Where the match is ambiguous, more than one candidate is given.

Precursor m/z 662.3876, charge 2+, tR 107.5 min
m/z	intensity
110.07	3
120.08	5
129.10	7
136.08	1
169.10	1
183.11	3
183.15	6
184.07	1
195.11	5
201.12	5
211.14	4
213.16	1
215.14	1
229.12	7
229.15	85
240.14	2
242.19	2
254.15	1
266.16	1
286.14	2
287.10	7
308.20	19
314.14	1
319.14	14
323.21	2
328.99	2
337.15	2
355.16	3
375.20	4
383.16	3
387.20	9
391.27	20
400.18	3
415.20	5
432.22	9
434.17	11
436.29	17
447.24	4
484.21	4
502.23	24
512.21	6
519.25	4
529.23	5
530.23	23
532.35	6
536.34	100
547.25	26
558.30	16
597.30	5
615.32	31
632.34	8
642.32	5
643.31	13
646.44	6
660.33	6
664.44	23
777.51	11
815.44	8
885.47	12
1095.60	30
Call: LDGNFLKPPIPL
ID confidence: 99%
PTMs: none; Bond coverage: 8 of 11; From protein: Prolargin (Prelp, Q9JK53); Location: 353-364; Protein's organism: Mus musculus; Stretches of unproven order: L1-D2, P9-I10, P11-L12
Fragment matches:
229.15,y2
536.34,y5
664.44,y6
777.51,y7
229.12,b2
286.14,b3
400.18,b4
547.25,b5
660.33,b6
885.47,b8
1095.60,b10
211.14,y2-H2O
383.16,b4-NH3
529.23,b5-H2O
530.23,b5-NH3
642.32,b6-H2O
643.31,b6-NH3
201.12,a2
519.25,a5
242.19,internal LK
287.10,internal DGN
308.20,internal PPI
319.14,internal GNF
323.21,internal KPP
375.20,internal NFL
432.22,internal GNFL
434.17,internal DGNF
436.29,internal LKPP
120.08,F immonium

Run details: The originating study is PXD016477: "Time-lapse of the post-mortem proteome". The sample was obtained from Mus musculus. Sample details: strain: CBB6F1; material: mandible (dentary); genotype: wild type; treatment: post-mortem at 21 °C; time: 24 h post-mortem. Digestion was done with trypsin. Source instrument: Q Exactive.